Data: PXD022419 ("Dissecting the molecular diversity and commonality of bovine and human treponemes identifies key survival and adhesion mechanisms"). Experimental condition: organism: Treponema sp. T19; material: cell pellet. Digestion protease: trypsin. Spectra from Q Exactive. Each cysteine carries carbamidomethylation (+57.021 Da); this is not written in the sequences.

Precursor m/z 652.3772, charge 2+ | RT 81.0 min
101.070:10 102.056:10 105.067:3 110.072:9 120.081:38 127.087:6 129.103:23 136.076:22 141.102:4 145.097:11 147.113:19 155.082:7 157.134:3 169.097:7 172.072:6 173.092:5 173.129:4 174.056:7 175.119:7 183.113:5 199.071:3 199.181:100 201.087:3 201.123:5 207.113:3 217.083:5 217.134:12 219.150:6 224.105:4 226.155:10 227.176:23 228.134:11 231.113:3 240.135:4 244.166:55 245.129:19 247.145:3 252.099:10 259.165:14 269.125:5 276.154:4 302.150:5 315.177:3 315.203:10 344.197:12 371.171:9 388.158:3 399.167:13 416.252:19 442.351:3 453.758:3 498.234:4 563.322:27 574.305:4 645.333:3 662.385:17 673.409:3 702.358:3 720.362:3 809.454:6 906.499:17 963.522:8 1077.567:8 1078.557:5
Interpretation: LLNGPFVFTAPK
Confidence in the match: 0.99
Lower-ranked matches: none
Modifications: none
Chemical formula: C64H98N14O15
Share of listed intensity explained: 72%
Bonds covered: 10 of 11
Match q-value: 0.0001
Protein: Uncharacterized protein (HMPREF9195_01617, A0AA87NTY4)
Peak labels:
F immonium: 120.081
internal GP-CO: 127.087
y1-H2O: 129.103
internal AP-CO: 141.102
internal TA-CO: 145.097
y1: 147.113
internal GP: 155.082
internal AP: 169.097
internal NG: 172.072
internal TA: 173.092
a2: 199.181
internal PF-CO: 217.134
internal FV-CO: 219.150
y2-H2O: 226.155
b2: 227.176
internal LN: 228.134
y2: 244.166
internal PF: 245.129
internal FV: 247.145
internal NGP: 269.125
internal GPF: 302.150
y3: 315.203
internal PFV: 344.197
y4: 416.252
y8++: 453.758
y5: 563.322
y6: 662.385
y7: 809.454
y8: 906.499
y9: 963.522
y10: 1077.567